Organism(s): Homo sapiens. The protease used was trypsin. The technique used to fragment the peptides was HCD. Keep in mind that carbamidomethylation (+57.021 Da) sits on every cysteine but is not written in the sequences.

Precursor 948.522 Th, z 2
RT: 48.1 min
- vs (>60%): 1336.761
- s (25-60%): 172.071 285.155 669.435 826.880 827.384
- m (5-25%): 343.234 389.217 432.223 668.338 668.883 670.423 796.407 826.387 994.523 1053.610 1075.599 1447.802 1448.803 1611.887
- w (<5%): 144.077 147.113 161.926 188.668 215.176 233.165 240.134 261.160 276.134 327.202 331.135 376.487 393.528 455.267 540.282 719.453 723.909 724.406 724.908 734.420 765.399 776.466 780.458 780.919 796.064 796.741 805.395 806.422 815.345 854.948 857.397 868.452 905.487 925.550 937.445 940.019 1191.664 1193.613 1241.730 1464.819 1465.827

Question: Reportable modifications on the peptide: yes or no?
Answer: Yes, it has carbamylation on the N-terminus.

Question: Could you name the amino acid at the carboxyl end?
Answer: It is lysine (K).

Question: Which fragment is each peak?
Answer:
1336.761	y12
285.155	b2
172.071	b1
669.435	y6
432.223	b3
343.234	y3
668.883	y12²⁺
1611.887	y14
1448.803	y13-NH3 iso1
1053.610	y9
668.338	int. PSVQQQ
389.217	int. IFQ
1447.802	y13-NH3
1465.827	y13 iso1
724.908	y13-NH3²⁺ iso1
276.134	int. FQ
540.282	int. PSVQQ
327.202	int. PTK
144.077	a1
261.160	int. IF
1464.819	y13
724.406	y13-NH3²⁺
780.458	y7-NH3
147.113	y1
723.909	y13-H2O²⁺
925.550	y8
233.165	int. IF-CO

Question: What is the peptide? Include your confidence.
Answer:
- (+43.01)-QIFQPSVQQQPTKPVK - 99%

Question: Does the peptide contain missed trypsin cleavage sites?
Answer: No missed cleavages.